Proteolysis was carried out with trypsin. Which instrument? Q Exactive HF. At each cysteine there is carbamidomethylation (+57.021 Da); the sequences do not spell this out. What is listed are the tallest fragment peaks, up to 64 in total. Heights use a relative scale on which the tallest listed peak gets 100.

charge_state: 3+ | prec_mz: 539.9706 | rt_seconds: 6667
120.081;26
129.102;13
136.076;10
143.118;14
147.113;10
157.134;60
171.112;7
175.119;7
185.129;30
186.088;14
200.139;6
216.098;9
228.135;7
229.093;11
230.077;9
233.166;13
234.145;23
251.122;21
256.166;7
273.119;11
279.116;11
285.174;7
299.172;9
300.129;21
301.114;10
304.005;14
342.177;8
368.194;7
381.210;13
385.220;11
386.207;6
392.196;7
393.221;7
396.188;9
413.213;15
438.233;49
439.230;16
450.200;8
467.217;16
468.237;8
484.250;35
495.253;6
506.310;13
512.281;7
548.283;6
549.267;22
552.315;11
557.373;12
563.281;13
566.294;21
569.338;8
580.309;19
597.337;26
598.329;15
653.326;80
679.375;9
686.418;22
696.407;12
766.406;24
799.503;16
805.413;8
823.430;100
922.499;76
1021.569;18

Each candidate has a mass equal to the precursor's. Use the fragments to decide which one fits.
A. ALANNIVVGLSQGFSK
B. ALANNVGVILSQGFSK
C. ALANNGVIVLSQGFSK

A fits best. Matching the b and y ions to the spectrum gives 15 for A, 10 for B and 10 for C.

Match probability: 99%
Ion assignments: {"147.113": "y1", "234.145": "y2", "381.210": "y3", "438.233": "y4", "566.294": "y5", "653.326": "y6", "766.406": "y7", "823.430": "y8", "922.499": "y9", "1021.569": "y10", "185.129": "b2", "256.166": "b3", "484.250": "b5", "597.337": "b6", "696.407": "b7", "129.102": "y1-18", "548.283": "y5-18", "549.267": "y5-17", "805.413": "y8-18", "580.309": "b6-17", "679.375": "b7-17", "157.134": "a2", "569.338": "a6", "143.118": "internal GL-28", "171.112": "internal GL", "186.088": "internal AN", "200.139": "internal NI-28", "216.098": "internal SQ", "228.135": "internal NI", "229.093": "internal NN", "273.119": "internal SQG", "299.172": "internal LAN", "300.129": "internal ANN", "342.177": "internal NNI", "413.213": "internal LANN", "120.081": "imm F"}